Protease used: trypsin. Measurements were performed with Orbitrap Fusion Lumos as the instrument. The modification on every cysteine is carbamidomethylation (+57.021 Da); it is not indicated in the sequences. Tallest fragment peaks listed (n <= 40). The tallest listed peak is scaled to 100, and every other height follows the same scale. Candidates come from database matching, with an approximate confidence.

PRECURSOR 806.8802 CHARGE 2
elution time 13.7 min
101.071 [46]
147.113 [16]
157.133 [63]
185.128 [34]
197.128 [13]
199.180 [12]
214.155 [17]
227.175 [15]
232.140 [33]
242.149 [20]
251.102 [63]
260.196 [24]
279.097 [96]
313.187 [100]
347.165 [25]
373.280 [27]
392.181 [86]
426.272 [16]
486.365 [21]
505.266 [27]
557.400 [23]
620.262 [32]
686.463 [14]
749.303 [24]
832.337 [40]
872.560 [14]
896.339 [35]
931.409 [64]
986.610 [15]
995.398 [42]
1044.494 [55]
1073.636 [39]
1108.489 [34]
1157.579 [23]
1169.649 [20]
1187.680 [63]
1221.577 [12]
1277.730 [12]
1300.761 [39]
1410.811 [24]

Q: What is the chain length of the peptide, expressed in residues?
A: It contains 14 residues.

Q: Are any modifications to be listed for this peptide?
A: Yes, this peptide carries oxidation on M7.

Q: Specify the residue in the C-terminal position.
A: That is arginine (R).

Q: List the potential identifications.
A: DYLLLVM[+15.9949]EGTDDGR (0.99)

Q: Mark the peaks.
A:
232.140 → y2
251.102 → a2
279.097 → b2
347.165 → y3
392.181 → b3
505.266 → b4
620.262 → y6
749.303 → y7
832.337 → y8-CH4SO
896.339 → y8
931.409 → y9-CH4SO
995.398 → y9
1044.494 → y10-CH4SO
1108.489 → y10
1157.579 → y11-CH4SO
1221.577 → y11
Probably mixed in: AIQLNSNSVQALLLK, charge 2, m/z 806.48; its peaks: y1 147.113, b2 185.128, y2 260.196, b3 313.187, y3 373.280, b4 426.272, y4 486.365, y5 557.400